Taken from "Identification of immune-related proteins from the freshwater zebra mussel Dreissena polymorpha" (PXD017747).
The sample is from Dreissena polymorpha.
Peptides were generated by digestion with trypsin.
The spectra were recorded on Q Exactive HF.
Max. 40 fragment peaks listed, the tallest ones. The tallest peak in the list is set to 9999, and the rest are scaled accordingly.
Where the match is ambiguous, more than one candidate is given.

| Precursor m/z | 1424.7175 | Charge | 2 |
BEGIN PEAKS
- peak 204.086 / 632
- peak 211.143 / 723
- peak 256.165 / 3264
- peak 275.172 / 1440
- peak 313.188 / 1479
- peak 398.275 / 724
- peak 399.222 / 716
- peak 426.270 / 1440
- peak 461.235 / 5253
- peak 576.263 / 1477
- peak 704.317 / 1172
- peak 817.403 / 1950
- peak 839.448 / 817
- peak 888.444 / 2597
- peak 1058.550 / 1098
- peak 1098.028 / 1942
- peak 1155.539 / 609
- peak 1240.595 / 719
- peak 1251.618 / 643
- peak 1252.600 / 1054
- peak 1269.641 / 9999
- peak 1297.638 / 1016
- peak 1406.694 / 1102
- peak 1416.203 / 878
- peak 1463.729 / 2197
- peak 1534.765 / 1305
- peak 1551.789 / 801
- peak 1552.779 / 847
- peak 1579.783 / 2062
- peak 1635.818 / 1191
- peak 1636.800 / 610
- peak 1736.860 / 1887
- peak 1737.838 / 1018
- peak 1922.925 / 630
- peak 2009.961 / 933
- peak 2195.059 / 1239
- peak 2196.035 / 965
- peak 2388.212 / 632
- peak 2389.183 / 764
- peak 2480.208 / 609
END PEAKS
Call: AAIIGLDGGASWTTAGHPNGIALQDGEGAK - high
Chemical formula: C123H194N36O42
Calculated mass: 2847.4151 Da
Precursor error: +1.9 ppm
Intensity explained: 89%
Bonds covered: 20 of 29
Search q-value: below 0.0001
Protein match: Profilin (DPMN_048050, A0A9D4I3M4)
Location: 21-50
Assigned peaks:
BEGIN PEAKS
- peak 204.086 / 632 ?
- peak 211.143 / 723 ?
- peak 256.165 / 3264 b3
- peak 275.172 / 1440 y3
- peak 313.188 / 1479 internal-ALQ
- peak 398.275 / 724 a5
- peak 399.222 / 716 internal-IGLD
- peak 426.270 / 1440 b5
- peak 461.235 / 5253 y5
- peak 576.263 / 1477 y6
- peak 704.317 / 1172 y7
- peak 817.403 / 1950 y8
- peak 839.448 / 817 ?
- peak 888.444 / 2597 y9
- peak 1058.550 / 1098 y11
- peak 1098.028 / 1942 y23++
- peak 1155.539 / 609 y24++
- peak 1240.595 / 719 y26++
- peak 1251.618 / 643 y13-H2O
- peak 1252.600 / 1054 y13-NH3
- peak 1269.641 / 9999 y13
- peak 1297.638 / 1016 ?
- peak 1406.694 / 1102 y14
- peak 1416.203 / 878 precursor-NH3++
- peak 1463.729 / 2197 y15
- peak 1534.765 / 1305 y16
- peak 1551.789 / 801 a17
- peak 1552.779 / 847 a17 isotope
- peak 1579.783 / 2062 b17
- peak 1635.818 / 1191 y17
- peak 1636.800 / 610 ?
- peak 1736.860 / 1887 y18
- peak 1737.838 / 1018 ?
- peak 1922.925 / 630 y19
- peak 2009.961 / 933 y20
- peak 2195.059 / 1239 y23
- peak 2196.035 / 965 ?
- peak 2388.212 / 632 b25
- peak 2389.183 / 764 ?
- peak 2480.208 / 609 y26
END PEAKS